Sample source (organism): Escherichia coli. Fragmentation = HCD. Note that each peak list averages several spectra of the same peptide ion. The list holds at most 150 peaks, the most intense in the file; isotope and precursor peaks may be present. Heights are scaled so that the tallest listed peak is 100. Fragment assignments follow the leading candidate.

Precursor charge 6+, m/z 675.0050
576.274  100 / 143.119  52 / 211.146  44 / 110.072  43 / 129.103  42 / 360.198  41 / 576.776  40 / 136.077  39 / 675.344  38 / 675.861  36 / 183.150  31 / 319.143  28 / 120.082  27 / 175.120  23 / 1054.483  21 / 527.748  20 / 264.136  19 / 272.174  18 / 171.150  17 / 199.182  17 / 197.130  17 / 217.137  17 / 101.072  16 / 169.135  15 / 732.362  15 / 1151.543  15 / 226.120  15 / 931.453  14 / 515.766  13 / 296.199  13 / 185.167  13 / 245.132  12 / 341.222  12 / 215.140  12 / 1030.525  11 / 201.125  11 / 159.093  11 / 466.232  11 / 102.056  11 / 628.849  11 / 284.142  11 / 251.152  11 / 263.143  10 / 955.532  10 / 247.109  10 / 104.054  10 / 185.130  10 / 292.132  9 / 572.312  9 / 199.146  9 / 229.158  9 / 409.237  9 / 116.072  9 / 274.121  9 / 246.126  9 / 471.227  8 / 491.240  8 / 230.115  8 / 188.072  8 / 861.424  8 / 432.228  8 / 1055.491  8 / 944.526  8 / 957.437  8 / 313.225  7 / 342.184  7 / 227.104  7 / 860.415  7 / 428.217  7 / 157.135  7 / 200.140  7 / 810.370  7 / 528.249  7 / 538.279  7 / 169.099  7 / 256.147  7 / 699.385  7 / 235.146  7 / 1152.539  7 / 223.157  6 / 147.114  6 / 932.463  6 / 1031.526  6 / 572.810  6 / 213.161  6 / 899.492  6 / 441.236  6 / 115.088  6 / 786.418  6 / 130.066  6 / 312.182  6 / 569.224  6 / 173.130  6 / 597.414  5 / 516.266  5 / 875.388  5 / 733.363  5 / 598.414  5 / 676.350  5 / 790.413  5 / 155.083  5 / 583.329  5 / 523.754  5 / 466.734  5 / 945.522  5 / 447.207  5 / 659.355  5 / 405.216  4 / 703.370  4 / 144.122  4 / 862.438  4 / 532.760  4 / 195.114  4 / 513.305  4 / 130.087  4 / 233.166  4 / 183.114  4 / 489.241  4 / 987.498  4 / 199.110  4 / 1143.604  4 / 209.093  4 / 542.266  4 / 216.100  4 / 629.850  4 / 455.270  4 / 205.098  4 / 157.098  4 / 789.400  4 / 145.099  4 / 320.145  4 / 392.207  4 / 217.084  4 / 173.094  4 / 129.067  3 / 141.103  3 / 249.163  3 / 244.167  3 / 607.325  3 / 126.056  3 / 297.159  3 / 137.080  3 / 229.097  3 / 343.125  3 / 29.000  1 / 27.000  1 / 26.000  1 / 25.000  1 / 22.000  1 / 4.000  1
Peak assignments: 175.120 y(1), 272.174 y(2), 409.237 y(3), 538.279 y(4), 732.362 y(6), 860.415 y(7), 931.453 y(8), 466.232 y(8)++, 1030.525 y(9), 515.766 y(9)++, 1143.604 y(10), 572.312 y(10)++, 628.849 y(11)++, 341.222 b(4), 455.270 b(6), 392.207 y(3)-NH3, 143.119 a(2), 200.140 a(3), 313.225 a(4), 216.100 internal GGT, 447.207 internal PWY, 101.072 imm Q, 102.056 imm E, 110.072 imm H, 136.077 imm Y, 159.093 imm W, 137.080 imm Y isotope, 144.122 a(2) isotope, 466.734 y(8)++ isotope, 516.266 y(9)++ isotope, 572.810 y(10)++ isotope, 733.363 y(6) isotope, 861.424 y(7) isotope, 862.438 y(7) 2nd isotope, 932.463 y(8) isotope, 1031.526 y(9) isotope
Shortlist:
* GLGIGGTKDGTEEPWYVVDKDVEN(deam)N(deam)ILIVAQGHEHPR | 90%
Molecular formula: C178H274N48O60; Calculated monoisotopic mass: 4043.9865 Da; Cleavages seen: 12 of 36